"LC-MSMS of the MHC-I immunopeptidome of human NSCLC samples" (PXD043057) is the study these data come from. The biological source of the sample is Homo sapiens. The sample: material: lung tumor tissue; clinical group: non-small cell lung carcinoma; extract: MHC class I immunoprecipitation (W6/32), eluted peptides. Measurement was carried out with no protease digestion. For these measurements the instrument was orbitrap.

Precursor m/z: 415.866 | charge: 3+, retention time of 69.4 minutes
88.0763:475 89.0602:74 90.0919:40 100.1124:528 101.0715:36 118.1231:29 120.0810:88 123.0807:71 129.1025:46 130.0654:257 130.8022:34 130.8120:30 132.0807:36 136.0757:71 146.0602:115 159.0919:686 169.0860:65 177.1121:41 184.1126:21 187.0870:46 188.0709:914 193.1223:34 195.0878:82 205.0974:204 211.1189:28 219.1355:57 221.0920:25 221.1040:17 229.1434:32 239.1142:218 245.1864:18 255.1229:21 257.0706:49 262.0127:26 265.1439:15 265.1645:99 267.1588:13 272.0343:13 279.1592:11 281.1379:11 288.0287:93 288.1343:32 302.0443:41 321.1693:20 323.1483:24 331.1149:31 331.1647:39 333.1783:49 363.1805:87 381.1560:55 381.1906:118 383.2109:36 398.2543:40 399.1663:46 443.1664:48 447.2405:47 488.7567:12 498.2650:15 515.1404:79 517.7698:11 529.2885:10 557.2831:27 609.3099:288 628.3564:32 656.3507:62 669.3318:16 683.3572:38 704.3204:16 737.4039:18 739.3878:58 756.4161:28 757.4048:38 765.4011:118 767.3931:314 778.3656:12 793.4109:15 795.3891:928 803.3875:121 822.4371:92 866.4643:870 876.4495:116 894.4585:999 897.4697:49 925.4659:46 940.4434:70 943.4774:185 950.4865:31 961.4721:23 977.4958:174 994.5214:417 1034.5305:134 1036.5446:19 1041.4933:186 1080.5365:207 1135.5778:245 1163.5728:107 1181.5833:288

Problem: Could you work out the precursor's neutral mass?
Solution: Neutral mass: 1244.576 Da; formula: (m/z − 1.00728) × 3.

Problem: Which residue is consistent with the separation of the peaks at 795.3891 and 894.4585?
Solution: Gap 99.0694: valine (V), residue mass 99.0684.

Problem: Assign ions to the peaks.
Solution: [(205.0974, "y1+"), (239.1142, "b2+"), (609.3099, "b5+"), (795.3891, "b6+"), (894.4585, "b7+"), (1041.4933, "b8+"), (187.0870, "y1-H2O+"), (288.1343, "y2-CH4SO+"), (943.4774, "y7-CH4SO+"), (1080.5365, "y8-CH4SO+"), (221.1040, "b2-H2O+"), (778.3656, "b6-NH3+"), (876.4495, "b7-H2O+"), (977.4958, "b8-CH4SO+"), (211.1189, "a2+"), (767.3931, "a6+"), (866.4643, "a7+"), (557.2831, "int(VRDW)"), (159.0919, "imm. W")]

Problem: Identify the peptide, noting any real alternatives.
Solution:
1. THVRDWVM(ox)W	high

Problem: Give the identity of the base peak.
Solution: You are looking at b7+ at m/z 894.4585, which corresponds to the first 7 residues (THVRDWV), charge 1+.

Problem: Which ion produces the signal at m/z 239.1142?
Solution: At m/z 239.1142 the ion is b2+, which denotes the first 2 residues (TH), charge 1+.

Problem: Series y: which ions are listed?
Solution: y1.

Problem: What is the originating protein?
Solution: Protein C-ets-1 (ETS1, P14921), residues 75 to 83.